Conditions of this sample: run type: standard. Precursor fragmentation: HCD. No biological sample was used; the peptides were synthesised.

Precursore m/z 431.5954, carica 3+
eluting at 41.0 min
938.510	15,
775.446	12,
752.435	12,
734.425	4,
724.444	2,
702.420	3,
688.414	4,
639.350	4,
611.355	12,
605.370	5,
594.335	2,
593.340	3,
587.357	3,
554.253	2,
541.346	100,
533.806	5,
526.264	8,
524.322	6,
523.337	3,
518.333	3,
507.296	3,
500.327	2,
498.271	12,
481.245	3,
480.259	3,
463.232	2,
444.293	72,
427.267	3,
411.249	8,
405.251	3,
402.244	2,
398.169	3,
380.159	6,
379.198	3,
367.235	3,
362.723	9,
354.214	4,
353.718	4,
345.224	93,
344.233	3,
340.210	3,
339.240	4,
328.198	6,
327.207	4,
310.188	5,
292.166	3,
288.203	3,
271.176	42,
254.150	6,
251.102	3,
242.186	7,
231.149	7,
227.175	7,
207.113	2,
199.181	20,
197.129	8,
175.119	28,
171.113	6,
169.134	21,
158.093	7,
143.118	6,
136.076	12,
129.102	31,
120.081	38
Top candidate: ILKYSFPVGLR (99%)
Chemical formula: C63H101N15O14
Mass error: -0.7 ppm
Cleavages seen: 9 of 10
Measured neutral mass: 1291.764 Da
Stretches of unproven order: none
Peak labels:
120.081 immonium F
136.076 immonium Y
143.118 internal-GL-CO
158.093 y1-NH3
169.134 b3-H2O 2+
171.113 internal-GL
175.119 y1
197.129 internal-PV
199.181 a2
227.175 b2
242.186 internal-LK
251.102 internal-YS
254.150 internal-PVG
271.176 y5 2+
288.203 y2
292.166 internal-KY
328.198 y3-NH3
345.224 y3
367.235 internal-PVGL
379.198 internal-KYS
380.159 internal-YSF-H2O
398.169 internal-YSF
405.251 internal-LKY
427.267 y4-NH3
444.293 y4
500.327 b4-H2O
518.333 b4
524.322 y5-NH3
526.264 internal-KYSF
533.806 y9 2+
541.346 y5
587.357 b5-H2O
605.370 b5
688.414 y6
724.444 a6
734.425 b6-H2O
752.435 b6
775.446 y7
938.510 y8